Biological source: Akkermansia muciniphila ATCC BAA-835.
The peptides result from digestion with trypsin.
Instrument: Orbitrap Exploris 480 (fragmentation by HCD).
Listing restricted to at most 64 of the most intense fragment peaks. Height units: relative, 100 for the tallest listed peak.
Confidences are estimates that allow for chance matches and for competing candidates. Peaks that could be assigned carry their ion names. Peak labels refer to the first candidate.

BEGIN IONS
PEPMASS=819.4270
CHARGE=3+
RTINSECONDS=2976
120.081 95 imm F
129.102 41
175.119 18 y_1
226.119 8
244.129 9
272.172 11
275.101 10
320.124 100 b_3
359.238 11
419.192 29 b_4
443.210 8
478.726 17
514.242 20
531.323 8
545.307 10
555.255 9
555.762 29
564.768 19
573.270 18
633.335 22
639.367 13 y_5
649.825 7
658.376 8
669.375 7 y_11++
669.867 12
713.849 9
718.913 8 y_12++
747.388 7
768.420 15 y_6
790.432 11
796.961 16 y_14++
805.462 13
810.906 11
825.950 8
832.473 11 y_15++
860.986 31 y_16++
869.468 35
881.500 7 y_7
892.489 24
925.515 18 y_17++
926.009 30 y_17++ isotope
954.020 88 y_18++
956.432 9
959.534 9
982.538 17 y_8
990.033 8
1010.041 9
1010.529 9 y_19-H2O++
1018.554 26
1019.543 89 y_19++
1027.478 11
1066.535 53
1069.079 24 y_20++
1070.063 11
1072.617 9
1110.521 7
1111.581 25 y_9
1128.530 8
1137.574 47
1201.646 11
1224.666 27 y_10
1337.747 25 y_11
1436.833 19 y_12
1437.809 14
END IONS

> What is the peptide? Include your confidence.
  DGFVMGEGAGVVILETLEHAQKR (confidence 99%)

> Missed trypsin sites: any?
The peptide has 1, after K22.

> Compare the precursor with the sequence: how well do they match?
The mass error is +2.5 ppm, as the calculated m/z is 819.4249.

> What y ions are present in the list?
y1, y5, y6, y7, y8, y9, y10, y11, y12, y14, y15, y16, y17, y18, y19 and y20.

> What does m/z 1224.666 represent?
At m/z 1224.666: y_10, corresponding to the last 10 residues (LETLEHAQKR), charge 1+.